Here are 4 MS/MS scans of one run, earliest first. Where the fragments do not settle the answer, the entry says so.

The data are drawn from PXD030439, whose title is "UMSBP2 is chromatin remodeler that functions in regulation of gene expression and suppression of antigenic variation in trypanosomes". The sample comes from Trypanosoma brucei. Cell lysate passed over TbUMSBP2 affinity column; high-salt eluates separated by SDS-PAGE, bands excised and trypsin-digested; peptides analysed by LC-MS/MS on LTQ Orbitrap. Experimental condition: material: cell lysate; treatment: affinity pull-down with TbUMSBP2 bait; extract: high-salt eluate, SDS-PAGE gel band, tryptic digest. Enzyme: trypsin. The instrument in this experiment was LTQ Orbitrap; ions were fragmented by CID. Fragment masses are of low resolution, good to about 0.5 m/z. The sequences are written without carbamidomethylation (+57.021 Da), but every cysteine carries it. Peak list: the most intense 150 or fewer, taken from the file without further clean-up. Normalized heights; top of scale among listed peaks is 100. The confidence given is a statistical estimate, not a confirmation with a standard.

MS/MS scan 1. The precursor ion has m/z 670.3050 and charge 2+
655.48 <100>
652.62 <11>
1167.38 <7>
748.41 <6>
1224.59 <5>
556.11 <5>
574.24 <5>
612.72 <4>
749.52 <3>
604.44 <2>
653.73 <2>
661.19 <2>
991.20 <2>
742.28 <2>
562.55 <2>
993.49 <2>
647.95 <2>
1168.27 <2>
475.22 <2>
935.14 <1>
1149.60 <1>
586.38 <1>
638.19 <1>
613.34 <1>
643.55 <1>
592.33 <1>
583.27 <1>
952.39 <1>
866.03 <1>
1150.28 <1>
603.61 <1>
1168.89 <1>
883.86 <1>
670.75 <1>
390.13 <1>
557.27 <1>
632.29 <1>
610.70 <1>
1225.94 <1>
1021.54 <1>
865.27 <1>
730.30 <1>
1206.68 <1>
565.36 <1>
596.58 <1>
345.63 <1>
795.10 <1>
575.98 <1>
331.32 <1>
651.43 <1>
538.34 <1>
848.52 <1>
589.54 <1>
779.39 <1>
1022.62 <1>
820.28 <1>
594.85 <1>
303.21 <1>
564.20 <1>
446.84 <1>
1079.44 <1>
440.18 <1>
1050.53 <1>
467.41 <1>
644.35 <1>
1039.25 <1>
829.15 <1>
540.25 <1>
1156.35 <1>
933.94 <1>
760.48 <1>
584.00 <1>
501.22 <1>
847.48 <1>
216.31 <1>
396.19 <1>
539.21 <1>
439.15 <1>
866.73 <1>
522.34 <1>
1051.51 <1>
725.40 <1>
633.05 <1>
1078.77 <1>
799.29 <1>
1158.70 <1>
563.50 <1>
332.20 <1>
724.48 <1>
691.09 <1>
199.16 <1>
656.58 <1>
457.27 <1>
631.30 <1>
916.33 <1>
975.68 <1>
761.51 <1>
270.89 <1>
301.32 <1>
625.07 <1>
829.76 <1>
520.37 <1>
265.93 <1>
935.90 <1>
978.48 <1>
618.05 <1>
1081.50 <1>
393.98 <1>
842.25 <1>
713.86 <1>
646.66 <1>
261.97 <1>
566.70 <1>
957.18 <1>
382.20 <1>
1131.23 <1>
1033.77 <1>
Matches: no reliable match

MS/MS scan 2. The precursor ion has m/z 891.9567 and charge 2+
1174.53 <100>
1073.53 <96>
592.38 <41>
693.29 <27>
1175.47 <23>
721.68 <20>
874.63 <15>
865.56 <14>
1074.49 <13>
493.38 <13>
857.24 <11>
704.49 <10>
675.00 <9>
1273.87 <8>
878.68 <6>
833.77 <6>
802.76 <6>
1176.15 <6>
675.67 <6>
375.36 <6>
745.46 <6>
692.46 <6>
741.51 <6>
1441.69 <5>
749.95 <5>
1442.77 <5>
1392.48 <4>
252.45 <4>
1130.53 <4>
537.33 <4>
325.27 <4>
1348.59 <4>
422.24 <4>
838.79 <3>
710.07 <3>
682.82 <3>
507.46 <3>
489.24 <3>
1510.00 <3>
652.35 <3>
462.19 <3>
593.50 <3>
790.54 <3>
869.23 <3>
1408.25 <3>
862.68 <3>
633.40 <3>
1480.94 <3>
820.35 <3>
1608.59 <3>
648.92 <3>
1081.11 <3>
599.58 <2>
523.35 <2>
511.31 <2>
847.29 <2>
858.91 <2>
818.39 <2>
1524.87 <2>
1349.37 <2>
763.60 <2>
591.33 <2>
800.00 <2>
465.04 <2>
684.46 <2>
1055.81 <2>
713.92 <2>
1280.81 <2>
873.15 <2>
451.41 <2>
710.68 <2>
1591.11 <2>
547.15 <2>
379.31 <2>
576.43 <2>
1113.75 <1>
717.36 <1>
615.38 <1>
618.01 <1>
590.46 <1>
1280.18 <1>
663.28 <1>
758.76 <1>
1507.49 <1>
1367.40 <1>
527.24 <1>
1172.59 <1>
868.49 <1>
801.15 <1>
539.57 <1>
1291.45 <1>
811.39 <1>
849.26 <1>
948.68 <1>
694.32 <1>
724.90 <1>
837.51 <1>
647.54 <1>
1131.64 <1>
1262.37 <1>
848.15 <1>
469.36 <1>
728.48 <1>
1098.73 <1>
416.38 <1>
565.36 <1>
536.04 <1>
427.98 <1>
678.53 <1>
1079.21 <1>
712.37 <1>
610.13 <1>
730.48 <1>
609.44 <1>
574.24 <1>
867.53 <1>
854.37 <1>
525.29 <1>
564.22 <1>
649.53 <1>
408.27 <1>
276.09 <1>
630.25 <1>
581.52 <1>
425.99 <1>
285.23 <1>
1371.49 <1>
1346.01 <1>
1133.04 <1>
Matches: {"ANVGPAVTPASNAEEVTR": 0.99}
Fragment assignments:
ion	m/z
b4-NH3	325.27
y3	375.36
b5-NH3	422.24
b6-NH3	493.38
y10++	537.33
b7-H2O	591.33
b7-NH3	592.38
b7-NH3 isotope	593.50
y5	633.40
b8-H2O	692.46
b8-NH3	693.29
b8-NH3 isotope	694.32
y6	704.49
y14++	721.68
y15++	749.95
y7	818.39
b10	878.68
y10	1073.53
y10 isotope	1074.49
y11	1174.53
y11 isotope	1175.47
y12	1273.87
y14	1441.69
y14 isotope	1442.77
y15-H2O	1480.94

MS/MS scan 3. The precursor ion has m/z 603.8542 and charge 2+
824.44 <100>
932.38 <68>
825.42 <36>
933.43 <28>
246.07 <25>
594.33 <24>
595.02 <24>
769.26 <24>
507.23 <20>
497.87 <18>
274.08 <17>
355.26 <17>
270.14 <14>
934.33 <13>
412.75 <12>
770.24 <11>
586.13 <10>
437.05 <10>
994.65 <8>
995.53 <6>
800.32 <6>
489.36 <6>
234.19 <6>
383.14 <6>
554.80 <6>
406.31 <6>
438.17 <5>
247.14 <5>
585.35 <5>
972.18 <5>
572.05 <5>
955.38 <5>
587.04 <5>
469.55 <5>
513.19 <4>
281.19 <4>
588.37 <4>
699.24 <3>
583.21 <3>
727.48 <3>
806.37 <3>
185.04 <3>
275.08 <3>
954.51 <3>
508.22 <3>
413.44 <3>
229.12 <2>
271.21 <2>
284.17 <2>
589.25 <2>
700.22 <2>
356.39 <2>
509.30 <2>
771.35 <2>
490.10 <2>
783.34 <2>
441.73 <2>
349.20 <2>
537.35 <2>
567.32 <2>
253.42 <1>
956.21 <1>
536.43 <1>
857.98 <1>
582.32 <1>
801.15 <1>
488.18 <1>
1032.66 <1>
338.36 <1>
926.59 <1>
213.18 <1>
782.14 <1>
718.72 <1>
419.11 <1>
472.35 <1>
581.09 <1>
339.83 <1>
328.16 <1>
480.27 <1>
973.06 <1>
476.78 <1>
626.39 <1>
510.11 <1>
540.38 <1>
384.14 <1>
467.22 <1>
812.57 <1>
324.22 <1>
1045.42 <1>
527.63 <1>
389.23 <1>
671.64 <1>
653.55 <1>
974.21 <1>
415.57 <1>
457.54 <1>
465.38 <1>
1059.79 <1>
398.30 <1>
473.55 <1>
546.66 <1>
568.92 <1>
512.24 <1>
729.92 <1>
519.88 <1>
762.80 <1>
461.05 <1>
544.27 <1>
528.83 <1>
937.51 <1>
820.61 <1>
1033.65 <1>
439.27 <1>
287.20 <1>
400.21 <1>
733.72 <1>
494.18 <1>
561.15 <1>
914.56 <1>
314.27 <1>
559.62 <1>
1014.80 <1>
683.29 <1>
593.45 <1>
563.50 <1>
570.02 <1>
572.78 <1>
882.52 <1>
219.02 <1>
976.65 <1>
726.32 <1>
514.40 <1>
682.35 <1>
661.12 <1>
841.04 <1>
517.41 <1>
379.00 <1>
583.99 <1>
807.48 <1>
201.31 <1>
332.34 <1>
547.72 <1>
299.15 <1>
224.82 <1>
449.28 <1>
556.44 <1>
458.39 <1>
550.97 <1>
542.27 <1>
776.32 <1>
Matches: {"VIGLPTSQHVR": 0.99}
Fragment assignments:
ion	m/z
a2	185.04
b3	270.14
y2	274.08
a4 or y6-H2O++	355.26
b4	383.14
b4 isotope	384.14
y7++	412.75
y9++	497.87
prec-H2O++	595.02
y6	727.48
y7-H2O	806.37
y7-H2O isotope	807.48
y7	824.44
y7 isotope	825.42
y9	994.65

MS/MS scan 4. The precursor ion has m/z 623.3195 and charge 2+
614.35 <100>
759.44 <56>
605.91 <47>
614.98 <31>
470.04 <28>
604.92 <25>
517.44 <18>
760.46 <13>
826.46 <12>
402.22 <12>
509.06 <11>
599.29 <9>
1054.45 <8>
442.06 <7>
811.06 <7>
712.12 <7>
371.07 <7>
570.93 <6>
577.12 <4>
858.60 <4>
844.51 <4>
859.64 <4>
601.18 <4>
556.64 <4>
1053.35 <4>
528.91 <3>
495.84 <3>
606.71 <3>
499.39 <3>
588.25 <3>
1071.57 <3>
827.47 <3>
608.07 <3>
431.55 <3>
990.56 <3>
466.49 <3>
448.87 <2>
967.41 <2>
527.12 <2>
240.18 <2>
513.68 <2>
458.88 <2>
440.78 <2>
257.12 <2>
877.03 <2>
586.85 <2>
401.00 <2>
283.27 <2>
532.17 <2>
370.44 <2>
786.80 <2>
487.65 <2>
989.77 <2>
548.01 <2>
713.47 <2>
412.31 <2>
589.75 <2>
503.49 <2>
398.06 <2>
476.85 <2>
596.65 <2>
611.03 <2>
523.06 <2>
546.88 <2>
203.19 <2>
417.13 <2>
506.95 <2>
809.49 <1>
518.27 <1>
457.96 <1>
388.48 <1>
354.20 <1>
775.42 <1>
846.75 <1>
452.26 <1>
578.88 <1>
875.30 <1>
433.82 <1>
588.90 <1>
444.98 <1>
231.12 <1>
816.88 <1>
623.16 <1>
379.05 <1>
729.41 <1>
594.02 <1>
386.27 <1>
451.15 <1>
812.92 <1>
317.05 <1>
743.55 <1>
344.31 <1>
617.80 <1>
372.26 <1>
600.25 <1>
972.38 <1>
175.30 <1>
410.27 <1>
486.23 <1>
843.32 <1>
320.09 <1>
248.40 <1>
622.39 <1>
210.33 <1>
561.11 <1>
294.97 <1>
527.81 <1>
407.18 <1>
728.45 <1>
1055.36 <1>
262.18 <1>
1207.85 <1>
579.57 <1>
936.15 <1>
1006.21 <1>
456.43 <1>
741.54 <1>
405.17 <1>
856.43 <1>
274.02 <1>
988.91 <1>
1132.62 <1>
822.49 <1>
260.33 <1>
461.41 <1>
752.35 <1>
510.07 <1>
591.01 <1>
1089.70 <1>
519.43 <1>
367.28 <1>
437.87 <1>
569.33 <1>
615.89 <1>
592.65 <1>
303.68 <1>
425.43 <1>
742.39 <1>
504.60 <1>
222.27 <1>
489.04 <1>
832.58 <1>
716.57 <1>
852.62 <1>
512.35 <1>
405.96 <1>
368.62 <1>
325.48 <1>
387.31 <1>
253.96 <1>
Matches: {"QQMVELDQVR": 0.99}
Fragment assignments:
ion	m/z
b2-NH3	240.18
b3-H2O	370.44
y3	402.22
y4-H2O	499.39
y4	517.44
y4 isotope	518.27
b5-NH3	599.29
b5-NH3 isotope	600.25
prec-H2O++	614.35
y6	759.44
y6 isotope	760.46
b7-H2O	826.46
b7	844.51
y7	858.60
b9-NH3	1054.45
b9-NH3 isotope	1055.36
b9	1071.57